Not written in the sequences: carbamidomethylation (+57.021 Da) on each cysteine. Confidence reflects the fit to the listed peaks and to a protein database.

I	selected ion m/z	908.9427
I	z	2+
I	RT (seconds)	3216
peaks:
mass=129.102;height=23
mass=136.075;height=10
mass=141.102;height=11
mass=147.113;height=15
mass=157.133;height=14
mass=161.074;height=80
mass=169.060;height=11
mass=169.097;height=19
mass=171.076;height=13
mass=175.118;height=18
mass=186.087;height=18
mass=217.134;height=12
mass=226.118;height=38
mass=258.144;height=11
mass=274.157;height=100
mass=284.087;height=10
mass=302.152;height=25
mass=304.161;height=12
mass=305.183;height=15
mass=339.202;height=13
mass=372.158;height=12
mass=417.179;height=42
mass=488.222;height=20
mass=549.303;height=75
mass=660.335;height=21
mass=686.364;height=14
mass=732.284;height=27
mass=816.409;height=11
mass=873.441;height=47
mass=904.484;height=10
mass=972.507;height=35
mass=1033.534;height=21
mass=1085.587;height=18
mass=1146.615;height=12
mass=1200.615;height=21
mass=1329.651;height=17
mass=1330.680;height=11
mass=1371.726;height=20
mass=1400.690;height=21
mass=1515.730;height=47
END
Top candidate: GQDGSPQIENIQPFSAK selected as M+1
Reliability: 90%
Runners-up: none
Calculated mass: 1814.8799 Da; Cleavages seen: 8 of 16; Protein match: Signal transducer and activator of transcription 6 (STAT6, P42226); Position in protein: 579-595; Protein's organism: Homo sapiens; Observed mass: 1815.871 Da (M+1 peak); Residues whose order the peaks leave open: G1-Q2, D3-S5, P6-Q7, N10-Q12, P13-F14, S15-A16
Fragment ions: 129.102: y1-H2O+; 147.113: y1+; 169.060: b2-NH3+; 186.087: b2+; 284.087: b3-NH3+; 305.183: y3+; 339.202: int(PQI); 549.303: y5+; 660.335: y6-NH3+; 686.364: y12++; 904.484: y8+; 1033.534: y9+; 1146.615: y10+; 1371.726: y12+

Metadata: This one is from Homo sapiens. Sample conditions: clinical group: rheumatoid arthritis; material: CD8+ T cells; treatment: tocilizumab; time: 4 months; method: LC-MS/MS Q Exactive. Proteins were cut into peptides with trypsin. Precursors were fragmented using HCD.